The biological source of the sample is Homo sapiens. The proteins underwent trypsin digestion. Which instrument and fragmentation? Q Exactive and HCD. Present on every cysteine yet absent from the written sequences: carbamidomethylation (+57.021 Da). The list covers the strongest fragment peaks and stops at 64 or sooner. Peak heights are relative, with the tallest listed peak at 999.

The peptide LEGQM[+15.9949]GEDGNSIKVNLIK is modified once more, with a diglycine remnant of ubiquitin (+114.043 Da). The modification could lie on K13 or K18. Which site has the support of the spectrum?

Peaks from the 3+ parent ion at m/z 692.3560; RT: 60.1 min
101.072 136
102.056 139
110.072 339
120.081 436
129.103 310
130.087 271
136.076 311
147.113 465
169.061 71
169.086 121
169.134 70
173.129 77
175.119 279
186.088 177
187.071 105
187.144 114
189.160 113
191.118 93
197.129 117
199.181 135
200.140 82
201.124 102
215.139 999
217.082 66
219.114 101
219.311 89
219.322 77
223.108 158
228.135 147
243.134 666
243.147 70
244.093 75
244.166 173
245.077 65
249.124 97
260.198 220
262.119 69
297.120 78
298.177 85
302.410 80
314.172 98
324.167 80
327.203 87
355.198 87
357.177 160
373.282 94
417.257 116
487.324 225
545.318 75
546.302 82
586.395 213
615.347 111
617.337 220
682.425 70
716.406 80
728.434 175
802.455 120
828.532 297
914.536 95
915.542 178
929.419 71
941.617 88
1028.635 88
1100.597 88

When tested against y1+ at 147.113, y2+ at 260.198 and y5+ at 586.395, the placement at K13 holds and the placement at K18 does not. LEGQM[+15.9949]GEDGNSIK[+114.0429]VNLIK, with K13 as the site.

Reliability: confident, 99%
Assignments: 215.139 a2+; 243.134 b2+; 147.113 y1+; 129.103 y1-H2O+; 828.532 y6+; 130.087 y1-NH3+; 487.324 y4+; 260.198 y2+; 586.395 y5+; 244.166 y4++; 102.056 Imm-E; 101.072 Imm-Q; 187.144 y3++; 373.282 y3+; 941.617 y7+; 327.203 internal-VNL